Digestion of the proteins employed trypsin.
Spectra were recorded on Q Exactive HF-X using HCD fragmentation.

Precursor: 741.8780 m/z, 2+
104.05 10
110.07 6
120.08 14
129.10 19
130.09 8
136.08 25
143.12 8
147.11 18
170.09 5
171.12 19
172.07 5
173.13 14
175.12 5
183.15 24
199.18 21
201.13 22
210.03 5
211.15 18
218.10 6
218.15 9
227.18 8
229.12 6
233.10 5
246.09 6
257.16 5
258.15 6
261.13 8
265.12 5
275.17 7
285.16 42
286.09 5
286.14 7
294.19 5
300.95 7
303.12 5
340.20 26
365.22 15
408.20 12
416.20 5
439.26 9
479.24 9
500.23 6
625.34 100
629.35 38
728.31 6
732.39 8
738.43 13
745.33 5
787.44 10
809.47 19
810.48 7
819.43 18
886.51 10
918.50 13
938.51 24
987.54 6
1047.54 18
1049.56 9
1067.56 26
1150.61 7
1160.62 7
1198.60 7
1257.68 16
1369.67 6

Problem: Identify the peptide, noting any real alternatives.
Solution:
- IGNMEEAIPYFAK, 0.99

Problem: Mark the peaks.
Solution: [(147.11, "y1"), (218.15, "y2"), (365.22, "y3"), (625.34, "y5"), (738.43, "y6"), (809.47, "y7"), (938.51, "y8"), (1067.56, "y9"), (1198.60, "y10"), (1369.67, "y12"), (171.12, "b2"), (285.16, "b3"), (416.20, "b4"), (745.33, "b7"), (129.10, "y1-H2O"), (130.09, "y1-NH3"), (201.13, "y2-NH3"), (728.31, "b7-NH3"), (143.12, "a2"), (257.16, "a3"), (172.07, "int. GN"), (183.15, "int. IP-CO"), (211.15, "int. IP"), (218.10, "int. NM-CO"), (246.09, "int. NM"), (261.13, "int. PY"), (303.12, "int. GNM"), (408.20, "int. PYF"), (479.24, "int. PYFA"), (104.05, "immonium M"), (120.08, "immonium F"), (136.08, "immonium Y")]